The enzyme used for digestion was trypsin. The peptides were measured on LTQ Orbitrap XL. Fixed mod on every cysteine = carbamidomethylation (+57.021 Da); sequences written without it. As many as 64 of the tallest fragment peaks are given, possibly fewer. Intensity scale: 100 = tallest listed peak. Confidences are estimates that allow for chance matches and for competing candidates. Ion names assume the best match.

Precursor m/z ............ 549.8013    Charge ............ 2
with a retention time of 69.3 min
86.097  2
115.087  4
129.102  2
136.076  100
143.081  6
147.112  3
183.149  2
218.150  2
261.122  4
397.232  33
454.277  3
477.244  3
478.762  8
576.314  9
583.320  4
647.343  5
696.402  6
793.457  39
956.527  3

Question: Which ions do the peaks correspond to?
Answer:
imm Y	136.08
y7	793.46
y7^2	397.23
PLEHV internal	576.31
y8^2	478.76
y6	696.40
b2	143.08
a2	115.09
YP internal	261.12
y5	583.32
y4	454.28
y1	147.11
y8	956.53
PLEH internal	477.24
imm L/I	86.10
y1-H2O	129.10
y2	218.15

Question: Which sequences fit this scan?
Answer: AAYPLEHVAK (prob. 0.99)

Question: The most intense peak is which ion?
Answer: It is imm Y at m/z 136.076: the immonium ion of tyrosine.

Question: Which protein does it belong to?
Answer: Phosphoenolpyruvate carboxykinase (ATP) (pckA, A5VX32), residues 306 to 315.